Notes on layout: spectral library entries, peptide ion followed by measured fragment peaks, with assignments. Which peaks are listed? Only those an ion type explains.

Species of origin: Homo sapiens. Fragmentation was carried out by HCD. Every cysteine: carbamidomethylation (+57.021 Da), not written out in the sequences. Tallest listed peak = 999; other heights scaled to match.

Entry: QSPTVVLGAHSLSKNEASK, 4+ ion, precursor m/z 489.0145
(101.071 72) "a1"; (102.055 61) "E immonium"; (110.072 302) "H immonium"; (129.102 999) "y1-H2O"; (130.086 189) "y1-NH3"; (147.113 209) "y1"; (188.103 55) "a2"; (198.087 90) "b2-H2O"; (216.097 58) "b2"; (234.144 136) "y2"
(305.181 71) "y3"; (396.187 72) "b4-H2O"; (495.255 108) "b5-H2O"; (550.788 80) "y10++"; (594.319 74) "b6-H2O"; (614.818 129) "y12++"; (662.348 74) "y13-H2O++"; (671.358 189) "y13++"; (720.890 74) "y14++"; (763.390 95) "y7"
(876.479 65) "y8"; (963.507 113) "y9"
How sure: 0.99